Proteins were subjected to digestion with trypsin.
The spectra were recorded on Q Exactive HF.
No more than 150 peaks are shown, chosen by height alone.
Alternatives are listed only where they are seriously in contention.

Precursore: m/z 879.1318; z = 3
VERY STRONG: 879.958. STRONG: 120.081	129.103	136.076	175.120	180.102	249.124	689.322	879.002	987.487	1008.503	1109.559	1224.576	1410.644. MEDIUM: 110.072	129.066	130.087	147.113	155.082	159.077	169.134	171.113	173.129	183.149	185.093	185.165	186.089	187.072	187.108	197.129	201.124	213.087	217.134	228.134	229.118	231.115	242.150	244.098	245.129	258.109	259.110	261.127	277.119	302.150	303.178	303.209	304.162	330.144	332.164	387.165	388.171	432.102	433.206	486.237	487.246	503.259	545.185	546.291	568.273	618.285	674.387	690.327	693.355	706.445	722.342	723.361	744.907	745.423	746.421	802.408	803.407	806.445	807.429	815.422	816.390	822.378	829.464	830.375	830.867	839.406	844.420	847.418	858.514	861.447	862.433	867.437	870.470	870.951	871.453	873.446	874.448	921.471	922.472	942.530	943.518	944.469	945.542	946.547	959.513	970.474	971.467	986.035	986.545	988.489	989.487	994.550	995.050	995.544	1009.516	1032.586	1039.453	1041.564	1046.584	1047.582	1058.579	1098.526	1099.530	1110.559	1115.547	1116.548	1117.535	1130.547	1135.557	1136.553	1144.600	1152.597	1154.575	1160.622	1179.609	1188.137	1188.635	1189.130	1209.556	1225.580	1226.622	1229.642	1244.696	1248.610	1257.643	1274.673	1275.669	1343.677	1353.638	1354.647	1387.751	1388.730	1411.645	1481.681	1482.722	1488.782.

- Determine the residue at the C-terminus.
  Arginine, written R.

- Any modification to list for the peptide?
  Yes. The peptide carries the following: oxidation on M2.

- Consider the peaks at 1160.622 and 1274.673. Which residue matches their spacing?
  The gap amounts to 114.051; the matching residue is asparagine (N) at residue mass 114.043.

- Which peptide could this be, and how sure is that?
  LM[Oxidation]ASTQPFKDIINNTSLAELEKR
Posterior probability: 99%

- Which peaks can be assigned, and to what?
  120.081 is imm F | 175.120 is y1 | 197.129 is b2-64 | 261.127 is b2 | 303.209 is y2 | 330.144 is internal NNT | 332.164 is b3 | 568.273 is b10^2+ | 674.387 is y5 | 745.423 is y6 | 746.421 is y6 isotope | 858.514 is y7 | 873.446 is p-17^3+ | 945.542 is y8 | 946.547 is y8 isotope | 986.035 is y17-17^2+ | 986.545 is y17-17^2+ isotope | 994.550 is y17^2+ | 995.050 is y17^2+ isotope | 995.544 is y17^2+ 2nd isotope | 1046.584 is y9 | 1047.582 is y9 isotope | 1058.579 is y18^2+ | 1117.535 is b10-18 | 1135.557 is b10 | 1136.553 is b10 isotope | 1152.597 is y20^2+ | 1160.622 is y10 | 1179.609 is y21-17^2+ | 1188.137 is y21^2+ | 1188.635 is y21^2+ isotope | 1189.130 is y21^2+ 2nd isotope | 1248.610 is b11 | 1257.643 is y11-17 | 1274.673 is y11 | 1275.669 is y11 isotope | 1387.751 is y12

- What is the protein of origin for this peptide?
  Poly(A)-specific ribonuclease PARN (PARN, O95453), residues 327 to 349.

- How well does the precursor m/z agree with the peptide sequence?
  Since the calculated m/z is 879.1302, the error works out to +1.8 ppm.

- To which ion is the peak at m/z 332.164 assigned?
  m/z 332.164 = b3; the first 3 residues (LMA), charge 1+.

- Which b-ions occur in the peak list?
  b2, b3, b10 and b11.